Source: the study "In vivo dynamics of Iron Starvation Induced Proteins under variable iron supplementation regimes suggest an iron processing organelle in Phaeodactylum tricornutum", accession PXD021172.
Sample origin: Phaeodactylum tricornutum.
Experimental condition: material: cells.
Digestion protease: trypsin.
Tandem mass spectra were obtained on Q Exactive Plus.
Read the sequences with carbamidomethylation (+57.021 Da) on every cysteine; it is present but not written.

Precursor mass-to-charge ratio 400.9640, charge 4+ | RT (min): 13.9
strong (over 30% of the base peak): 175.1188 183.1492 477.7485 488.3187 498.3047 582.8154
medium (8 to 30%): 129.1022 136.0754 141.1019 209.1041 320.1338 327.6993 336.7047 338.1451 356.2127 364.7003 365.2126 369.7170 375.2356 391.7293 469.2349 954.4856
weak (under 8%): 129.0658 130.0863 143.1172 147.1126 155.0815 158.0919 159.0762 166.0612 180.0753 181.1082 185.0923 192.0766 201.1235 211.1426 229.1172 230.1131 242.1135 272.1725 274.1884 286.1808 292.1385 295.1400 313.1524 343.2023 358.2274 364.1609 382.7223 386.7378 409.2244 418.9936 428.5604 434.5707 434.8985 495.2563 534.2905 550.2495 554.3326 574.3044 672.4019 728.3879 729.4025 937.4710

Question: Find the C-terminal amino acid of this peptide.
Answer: Arginine, R.

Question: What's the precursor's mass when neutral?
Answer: From (m/z − 1.00728) × 4 we get 1599.827 Da.

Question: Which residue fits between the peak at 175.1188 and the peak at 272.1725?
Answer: The gap is 97.0537, which matches proline (P), residue mass 97.0528.

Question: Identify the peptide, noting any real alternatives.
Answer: VEAHPIPEHYRPR - 0.99

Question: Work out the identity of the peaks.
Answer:
| m/z | ion |
|---|---|
| 477.7485 | y(7)^2+ |
| 582.8154 | y(9)^2+ |
| 175.1188 | y(1) |
| 364.7003 | y(5)^2+ |
| 338.1451 | internal EAH |
| 320.1338 | internal EAH-18 |
| 136.0754 | Y immonium |
| 954.4856 | y(7) |
| 469.2349 | y(7)-17^2+ |
| 201.1235 | a(2) |
| 574.3044 | y(4)-17 |
| 434.5707 | y(10)^3+ |
| 158.0919 | y(1)-17 |
| 364.1609 | internal PEH |
| 534.2905 | y(8)^2+ |
| 937.4710 | y(7)-17 |
| 272.1725 | y(2) |
| 229.1172 | b(2) |
| 728.3879 | y(5) |

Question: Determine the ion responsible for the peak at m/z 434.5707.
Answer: The ion y(10)^3+ gives the peak at m/z 434.5707; it corresponds to the last 10 residues (HPIPEHYRPR), charge 3+.

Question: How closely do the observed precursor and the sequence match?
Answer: Calculation gives m/z 400.9640, hence an error of -0.1 ppm.

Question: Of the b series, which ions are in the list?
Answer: b2.

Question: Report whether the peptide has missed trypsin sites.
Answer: It has none.